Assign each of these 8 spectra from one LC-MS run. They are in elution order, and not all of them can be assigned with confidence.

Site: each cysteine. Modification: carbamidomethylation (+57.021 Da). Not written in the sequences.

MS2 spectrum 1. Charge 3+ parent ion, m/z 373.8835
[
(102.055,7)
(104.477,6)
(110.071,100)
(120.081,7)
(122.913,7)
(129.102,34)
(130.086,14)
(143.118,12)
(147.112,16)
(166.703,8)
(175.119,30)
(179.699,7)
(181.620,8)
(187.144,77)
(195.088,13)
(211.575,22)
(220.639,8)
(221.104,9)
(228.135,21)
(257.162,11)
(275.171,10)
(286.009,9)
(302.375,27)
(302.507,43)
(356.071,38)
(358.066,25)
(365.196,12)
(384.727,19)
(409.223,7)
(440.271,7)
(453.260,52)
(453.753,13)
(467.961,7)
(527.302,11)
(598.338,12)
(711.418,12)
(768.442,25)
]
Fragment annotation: y1 at 175.119; y3 at 440.271; y3^2 at 220.639; y4 at 527.302; y5 at 598.338; y6 at 711.418; y7 at 768.442; y7^2 at 384.727; y8^2 at 453.260; y8^3 at 302.507; b4 at 409.223; a2 at 187.144; int. HG at 195.088; imm. H at 110.071
Sequence: TIHGLASHKR
Match confidence: confident

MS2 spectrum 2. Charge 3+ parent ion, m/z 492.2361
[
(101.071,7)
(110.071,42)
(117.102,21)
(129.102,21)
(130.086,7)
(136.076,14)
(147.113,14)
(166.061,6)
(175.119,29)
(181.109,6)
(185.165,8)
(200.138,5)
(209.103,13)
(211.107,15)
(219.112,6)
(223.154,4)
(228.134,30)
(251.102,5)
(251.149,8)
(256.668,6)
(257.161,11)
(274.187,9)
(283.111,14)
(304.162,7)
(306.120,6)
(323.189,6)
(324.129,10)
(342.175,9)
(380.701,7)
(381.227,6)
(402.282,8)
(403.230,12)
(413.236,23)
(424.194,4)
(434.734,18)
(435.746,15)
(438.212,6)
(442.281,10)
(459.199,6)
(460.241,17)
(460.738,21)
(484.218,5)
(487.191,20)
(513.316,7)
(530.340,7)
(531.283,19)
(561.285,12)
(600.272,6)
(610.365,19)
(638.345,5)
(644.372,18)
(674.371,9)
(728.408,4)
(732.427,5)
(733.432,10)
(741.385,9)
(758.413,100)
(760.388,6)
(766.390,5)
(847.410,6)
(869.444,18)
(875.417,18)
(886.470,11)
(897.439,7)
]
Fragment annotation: y1 at 175.119; y2 at 274.187; y3 at 402.282; y4 at 530.340; y5^2 at 323.189; y6 at 760.388; y6^2 at 380.701; y7 at 875.417; y7^2 at 438.212; b2 at 209.103; b3 at 324.129; b4 at 487.191; b5 at 600.272; y2-NH3 at 257.161; y4-NH3 at 513.316; b3-H2O at 306.120; a2 at 181.109; a4 at 459.199; imm. Q at 101.071; imm. H at 110.071; imm. Y at 136.076
Sequence: HADYLDDDQKVR
Match confidence: confident

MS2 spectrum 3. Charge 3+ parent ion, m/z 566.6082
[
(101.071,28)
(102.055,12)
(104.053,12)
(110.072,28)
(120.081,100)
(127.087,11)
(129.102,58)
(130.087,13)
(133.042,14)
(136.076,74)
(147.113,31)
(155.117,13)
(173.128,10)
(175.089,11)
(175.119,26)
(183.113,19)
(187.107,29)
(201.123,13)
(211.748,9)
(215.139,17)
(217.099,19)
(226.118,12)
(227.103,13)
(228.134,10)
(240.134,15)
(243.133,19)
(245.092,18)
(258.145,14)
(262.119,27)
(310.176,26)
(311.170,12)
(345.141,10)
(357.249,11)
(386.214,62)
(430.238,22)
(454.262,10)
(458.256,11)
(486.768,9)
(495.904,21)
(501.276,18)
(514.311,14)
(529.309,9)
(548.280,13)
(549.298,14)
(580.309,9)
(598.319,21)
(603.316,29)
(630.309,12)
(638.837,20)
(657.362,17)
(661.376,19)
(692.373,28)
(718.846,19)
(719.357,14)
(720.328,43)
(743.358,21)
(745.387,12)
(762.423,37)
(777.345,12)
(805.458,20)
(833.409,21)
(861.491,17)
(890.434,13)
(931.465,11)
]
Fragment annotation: y1 at 175.119; y4 at 386.214; y5 at 514.311; y6 at 661.376; y7 at 762.423; y8 at 861.491; y11^2 at 603.316; y12^2 at 638.837; y13^2 at 718.846; b2 at 262.119; y9-NH3^2 at 486.768; b2-NH3 at 245.092; int. SEQ at 345.141; int. FKPG at 430.238; imm. Q at 101.071; imm. E at 102.055; imm. F at 120.081; imm. C(cam) at 133.042; y13^2 isotope at 719.357
Sequence: FNCASEQVTFKPGGR
Match confidence: confident

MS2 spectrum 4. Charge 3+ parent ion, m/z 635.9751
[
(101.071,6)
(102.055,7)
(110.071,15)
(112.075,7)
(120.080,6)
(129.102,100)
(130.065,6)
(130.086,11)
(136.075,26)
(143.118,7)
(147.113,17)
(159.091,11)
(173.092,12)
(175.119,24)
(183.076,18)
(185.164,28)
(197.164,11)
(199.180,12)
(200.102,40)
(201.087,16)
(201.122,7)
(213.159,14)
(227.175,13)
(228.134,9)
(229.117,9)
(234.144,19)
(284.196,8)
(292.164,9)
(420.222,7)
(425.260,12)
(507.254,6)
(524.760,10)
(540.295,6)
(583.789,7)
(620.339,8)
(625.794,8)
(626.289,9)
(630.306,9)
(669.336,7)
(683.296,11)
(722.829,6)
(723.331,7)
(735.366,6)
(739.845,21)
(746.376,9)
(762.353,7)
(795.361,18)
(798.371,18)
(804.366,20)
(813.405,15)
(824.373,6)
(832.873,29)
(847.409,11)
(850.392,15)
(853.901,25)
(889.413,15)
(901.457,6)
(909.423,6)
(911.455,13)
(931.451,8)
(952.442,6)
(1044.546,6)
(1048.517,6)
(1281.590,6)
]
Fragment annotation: y1 at 147.113; y2 at 234.144; y3 at 420.222; y4 at 507.254; y5 at 620.339; y6 at 735.366; y7 at 850.392; y10^2 at 583.789; y11 at 1281.590; y12^2 at 722.829; y13^2 at 804.366; y14^2 at 832.873; y15^2 at 889.413; y1-H2O at 129.102; y1-NH3 at 130.086; y13-H2O^2 at 795.361; b6-NH3 at 723.331; parent-NH3^3 at 630.306; imm. Y at 136.075; imm. W at 159.091
Sequence: KIGYYDSTKDDLSWSK
Match confidence: probable

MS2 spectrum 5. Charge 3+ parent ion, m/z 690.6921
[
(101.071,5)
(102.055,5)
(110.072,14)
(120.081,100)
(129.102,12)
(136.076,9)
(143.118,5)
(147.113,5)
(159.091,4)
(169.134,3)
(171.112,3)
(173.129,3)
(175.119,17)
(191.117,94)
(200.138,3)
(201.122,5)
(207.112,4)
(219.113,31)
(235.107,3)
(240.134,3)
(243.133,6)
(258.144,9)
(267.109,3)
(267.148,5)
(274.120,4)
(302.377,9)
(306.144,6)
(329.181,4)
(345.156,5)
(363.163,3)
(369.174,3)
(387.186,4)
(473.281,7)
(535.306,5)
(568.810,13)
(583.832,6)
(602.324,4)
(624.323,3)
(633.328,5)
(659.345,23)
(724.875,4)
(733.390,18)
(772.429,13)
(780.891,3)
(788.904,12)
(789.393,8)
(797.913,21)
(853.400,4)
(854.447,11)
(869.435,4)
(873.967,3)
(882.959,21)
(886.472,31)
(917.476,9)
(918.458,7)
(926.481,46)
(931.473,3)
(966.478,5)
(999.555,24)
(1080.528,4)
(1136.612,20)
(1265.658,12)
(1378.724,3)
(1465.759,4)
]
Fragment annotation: y1 at 175.119; y4 at 473.281; y5 at 602.324; y6 at 659.345; y7 at 772.429; y8 at 886.472; y9 at 999.555; y10 at 1136.612; y10^2 at 568.810; y11 at 1265.658; y11^2 at 633.328; y12 at 1378.724; y13 at 1465.759; y13^2 at 733.390; y14^2 at 797.913; y15^2 at 854.447; y16^2 at 882.959; y17^2 at 926.481; b2 at 219.113; b3 at 306.144; b4 at 363.163; y8-NH3 at 869.435; y11-H2O^2 at 624.323; y13-NH3^2 at 724.875; y14-H2O^2 at 788.904; y14-NH3^2 at 789.393; y16-H2O^2 at 873.967; y17-H2O^2 at 917.476; b4-H2O at 345.156; a2 at 191.117; int. GL-CO at 143.118; int. GL at 171.112; int. SL-CO at 173.129; int. SL at 201.122; int. FS-CO at 207.112; int. FS at 235.107; int. SGL-H2O at 240.134; int. LE at 243.133; int. SGL at 258.144; int. EH at 267.109; int. SGLE at 387.186; imm. E at 102.055; imm. H at 110.072; imm. F at 120.081
Sequence: AFSGLESLEHLNLGENAIR
Match confidence: confident

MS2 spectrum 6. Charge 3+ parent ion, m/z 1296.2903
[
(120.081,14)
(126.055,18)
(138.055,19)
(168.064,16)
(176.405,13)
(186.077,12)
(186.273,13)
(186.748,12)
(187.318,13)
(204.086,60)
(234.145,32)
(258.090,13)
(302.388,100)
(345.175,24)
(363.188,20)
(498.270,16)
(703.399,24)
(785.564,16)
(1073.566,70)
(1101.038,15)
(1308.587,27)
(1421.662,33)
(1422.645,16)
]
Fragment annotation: y2 at 234.145; y3 at 363.188; y6 at 703.399; y9 at 1073.566; b10 at 1308.587; b11 at 1421.662; y3-H2O at 345.175; int. PC at 258.090; int. IPWT at 498.270; imm. F at 120.081; b11 isotope at 1422.645
Sequence: LEQEEYMKEQIPWTLIDFYDNQPCINLIESK
Match confidence: possible

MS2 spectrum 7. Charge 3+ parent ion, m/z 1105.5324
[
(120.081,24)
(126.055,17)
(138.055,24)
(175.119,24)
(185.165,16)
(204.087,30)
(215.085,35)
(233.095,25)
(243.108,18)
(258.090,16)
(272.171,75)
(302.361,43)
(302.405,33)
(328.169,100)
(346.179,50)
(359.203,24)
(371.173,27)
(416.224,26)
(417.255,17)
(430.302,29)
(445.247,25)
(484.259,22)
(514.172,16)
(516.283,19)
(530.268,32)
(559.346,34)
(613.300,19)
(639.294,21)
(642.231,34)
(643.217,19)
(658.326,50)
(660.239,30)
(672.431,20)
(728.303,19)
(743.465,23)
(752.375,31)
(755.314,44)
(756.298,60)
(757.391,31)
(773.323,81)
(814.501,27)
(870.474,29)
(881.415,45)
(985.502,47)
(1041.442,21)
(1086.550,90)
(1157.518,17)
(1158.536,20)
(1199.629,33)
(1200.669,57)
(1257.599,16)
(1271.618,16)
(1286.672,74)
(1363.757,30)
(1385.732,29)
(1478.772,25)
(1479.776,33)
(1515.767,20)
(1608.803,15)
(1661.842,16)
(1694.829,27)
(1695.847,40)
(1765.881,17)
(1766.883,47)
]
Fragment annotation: y1 at 175.119; y2 at 272.171; y3 at 359.203; y4 at 416.224; y5 at 530.268; y6 at 658.326; y7 at 757.391; y8 at 870.474; y9 at 985.502; y10 at 1086.550; y11 at 1199.629; y12 at 1286.672; y13 at 1385.732; y15 at 1661.842; y23^2 at 1271.618; b5 at 660.239; b6 at 773.323; b9 at 1041.442; b4-H2O at 514.172; b5-H2O at 642.231; b5-NH3 at 643.217; b6-H2O at 755.314; b6-NH3 at 756.298; int. QN at 243.108; int. PC at 258.090; int. PCI at 371.173; int. PCIL at 484.259; int. PCILE at 613.300; int. PGNPCI at 639.294; imm. F at 120.081
Sequence: ECQNQIPGNPCILEFEVSITDLVQNGSPR
Match confidence: confident

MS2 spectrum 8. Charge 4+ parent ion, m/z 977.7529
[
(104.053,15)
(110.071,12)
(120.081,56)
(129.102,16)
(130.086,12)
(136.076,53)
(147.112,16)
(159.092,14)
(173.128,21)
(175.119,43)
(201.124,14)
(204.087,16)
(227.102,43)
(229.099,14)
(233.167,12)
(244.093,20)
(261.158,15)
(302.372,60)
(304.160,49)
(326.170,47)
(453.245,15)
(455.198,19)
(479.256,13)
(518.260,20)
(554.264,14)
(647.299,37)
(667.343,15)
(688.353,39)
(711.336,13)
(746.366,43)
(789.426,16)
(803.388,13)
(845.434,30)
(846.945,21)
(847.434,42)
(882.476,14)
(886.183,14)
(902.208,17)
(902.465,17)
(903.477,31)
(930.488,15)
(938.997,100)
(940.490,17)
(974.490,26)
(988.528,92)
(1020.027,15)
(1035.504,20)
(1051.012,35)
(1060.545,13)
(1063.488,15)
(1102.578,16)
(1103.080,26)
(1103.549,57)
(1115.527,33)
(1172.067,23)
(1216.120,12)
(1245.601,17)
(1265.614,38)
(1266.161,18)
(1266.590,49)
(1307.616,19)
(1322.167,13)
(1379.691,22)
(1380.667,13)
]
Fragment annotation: y1 at 175.119; y2 at 304.160; y4 at 518.260; y5 at 647.299; y6 at 746.366; y7 at 845.434; y8 at 974.490; y10 at 1266.590; y11 at 1379.691; b4 at 479.256; b14^2 at 789.426; b15^2 at 846.945; b16^2 at 903.477; b17^2 at 938.997; b18^2 at 988.528; b20^2 at 1102.578; b17-NH3^2 at 930.488; a2 at 201.124; int. PE at 227.102; int. PM at 229.099; int. LF-CO at 233.167; int. LF at 261.158; int. PDL at 326.170; int. PMPE at 455.198; int. PMPEV at 554.264; int. PMPEVL at 667.343; imm. M at 104.053; imm. H at 110.071; imm. F at 120.081; imm. Y at 136.076; b20^2 isotope at 1103.080
Sequence: DLLHIGTQARPDLFDLAVPMPEVLYEEVVEVDER
Match confidence: confident

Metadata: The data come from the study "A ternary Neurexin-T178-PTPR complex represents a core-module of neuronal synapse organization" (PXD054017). The study's record names Mus musculus and Rattus norvegicus. The digest was prepared with trypsin. The fragmentation method was HCD.